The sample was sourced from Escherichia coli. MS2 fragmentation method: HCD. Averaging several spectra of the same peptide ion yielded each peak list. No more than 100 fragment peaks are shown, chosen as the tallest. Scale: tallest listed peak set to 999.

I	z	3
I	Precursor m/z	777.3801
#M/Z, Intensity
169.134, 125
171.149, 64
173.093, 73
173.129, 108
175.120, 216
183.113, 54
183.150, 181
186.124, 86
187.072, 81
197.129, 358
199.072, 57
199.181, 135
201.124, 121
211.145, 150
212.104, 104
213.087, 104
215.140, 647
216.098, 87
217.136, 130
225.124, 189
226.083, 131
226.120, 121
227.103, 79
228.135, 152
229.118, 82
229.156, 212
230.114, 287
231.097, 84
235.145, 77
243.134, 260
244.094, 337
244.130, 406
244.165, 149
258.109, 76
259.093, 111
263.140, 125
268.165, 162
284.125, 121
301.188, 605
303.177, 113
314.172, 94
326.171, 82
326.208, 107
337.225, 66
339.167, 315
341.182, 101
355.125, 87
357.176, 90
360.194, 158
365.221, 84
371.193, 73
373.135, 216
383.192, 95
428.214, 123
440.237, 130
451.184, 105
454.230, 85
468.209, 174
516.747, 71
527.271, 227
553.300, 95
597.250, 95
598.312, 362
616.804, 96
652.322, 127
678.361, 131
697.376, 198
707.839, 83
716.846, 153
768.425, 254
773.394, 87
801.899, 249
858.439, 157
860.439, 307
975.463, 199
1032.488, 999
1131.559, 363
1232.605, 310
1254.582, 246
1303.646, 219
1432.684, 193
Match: ELNEELGIEATVGDYVASHQR
Chance of being right: 99%
Calculated monoisotopic mass: 2329.1186 Da | Matched intensity: 60% | Backbone bonds with an ion: 18 of 20
Annotated peaks: 175.120 (y1), 303.177 (y2), 440.237 (y3), 527.271 (y4), 598.312 (y5), 697.376 (y6), 860.439 (y7), 975.463 (y8), 1032.488 (y9), 516.747 (y9++), 1131.559 (y10), 1232.605 (y11), 616.804 (y11++), 1303.646 (y12), 652.322 (y12++), 1432.684 (y13), 716.846 (y13++), 773.394 (y14++), 801.899 (y15++), 858.439 (y16++), 243.134 (b2), 357.176 (b3), 707.839 (y13-H2O++), 225.124 (b2-H2O), 339.167 (b3-H2O), 468.209 (b4-H2O), 597.250 (b5-H2O), 215.140 (a2), 173.093 (AT internal), 173.129 (TV-CO internal), 183.113 (TV-H2O internal), 201.124 (TV internal), 216.098 (NE-CO internal), 226.083 (NE-H2O internal), 228.135 (LN internal), 231.097 (EE-CO internal), 235.145 (YV-CO internal), 244.094 (NE internal), 259.093 (EE internal), 263.140 (YV internal), 314.172 (IEA internal), 355.125 (NEE-H2O internal), 371.193 (GIEA internal), 373.135 (NEE internal)